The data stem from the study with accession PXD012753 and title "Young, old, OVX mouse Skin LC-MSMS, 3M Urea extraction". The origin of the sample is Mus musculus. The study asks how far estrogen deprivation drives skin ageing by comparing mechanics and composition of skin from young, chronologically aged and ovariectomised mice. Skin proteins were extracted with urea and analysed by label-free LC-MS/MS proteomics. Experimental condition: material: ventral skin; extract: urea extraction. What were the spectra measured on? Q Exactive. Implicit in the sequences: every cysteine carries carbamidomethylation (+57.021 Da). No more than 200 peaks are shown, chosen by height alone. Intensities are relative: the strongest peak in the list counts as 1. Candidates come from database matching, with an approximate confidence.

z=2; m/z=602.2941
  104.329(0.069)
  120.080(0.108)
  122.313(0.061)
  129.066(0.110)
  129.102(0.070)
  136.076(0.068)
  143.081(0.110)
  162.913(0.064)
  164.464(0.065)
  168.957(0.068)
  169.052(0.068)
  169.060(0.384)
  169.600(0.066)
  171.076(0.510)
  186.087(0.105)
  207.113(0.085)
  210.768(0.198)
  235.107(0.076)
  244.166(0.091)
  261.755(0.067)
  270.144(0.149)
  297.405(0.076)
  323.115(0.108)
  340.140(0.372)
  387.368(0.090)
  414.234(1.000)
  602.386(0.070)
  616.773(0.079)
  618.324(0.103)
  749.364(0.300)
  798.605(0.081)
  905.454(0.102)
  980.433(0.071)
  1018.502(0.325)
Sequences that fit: no reliable match
Observed mass: 1202.574 Da